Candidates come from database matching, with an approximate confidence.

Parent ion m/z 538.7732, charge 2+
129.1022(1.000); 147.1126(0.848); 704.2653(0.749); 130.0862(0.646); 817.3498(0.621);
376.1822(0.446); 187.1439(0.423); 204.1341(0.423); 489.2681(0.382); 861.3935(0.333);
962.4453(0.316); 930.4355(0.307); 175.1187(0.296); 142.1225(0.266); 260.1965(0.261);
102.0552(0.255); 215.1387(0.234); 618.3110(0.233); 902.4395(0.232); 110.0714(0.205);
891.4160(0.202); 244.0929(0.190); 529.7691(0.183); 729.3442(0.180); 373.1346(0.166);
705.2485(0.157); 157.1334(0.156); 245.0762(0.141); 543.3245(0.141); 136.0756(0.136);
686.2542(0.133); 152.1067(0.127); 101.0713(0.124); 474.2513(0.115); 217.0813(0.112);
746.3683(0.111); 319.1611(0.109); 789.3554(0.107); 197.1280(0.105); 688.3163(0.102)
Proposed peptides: {"EC(cam)REEILK": "probable"}
Modifications: carbamidomethylation on C2; Theoretical neutral mass: 1075.5332 Da; Mass error: -1.3 ppm; Backbone bonds with an ion: 4 of 7; Neutral mass: 1075.532 Da
Fragment annotation:
mz,ion
102.06,a1
129.10,y1-H2O
130.09,y1-NH3
147.11,y1
260.20,y2
474.25,y7++
529.77,precursor-H2O++
686.25,b5-H2O
704.27,b5
789.36,a6
817.35,b6
902.44,a7
930.44,b7
Looks chimeric with: LTDQEIGDGK (2+), giving y2 204.13, b2 215.14, y3 319.16, y4 376.18, y5 489.27, y6 618.31, y7 746.37, y8 861.39, y9 962.45

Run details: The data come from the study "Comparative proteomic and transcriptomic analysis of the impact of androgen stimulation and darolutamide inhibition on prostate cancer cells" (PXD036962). The sample was taken from Homo sapiens. Androgen-sensitive VCaP prostate cancer cells were stimulated with the synthetic androgen R1881 and treated with the AR antagonist darolutamide, and profiled by label-free proteomics at two time points. The study compares protein responses with transcript responses to androgen stimulation and AR inhibition. The protease here was trypsin. The mass spectrometer used was Q Exactive Plus, with HCD as the fragmentation method.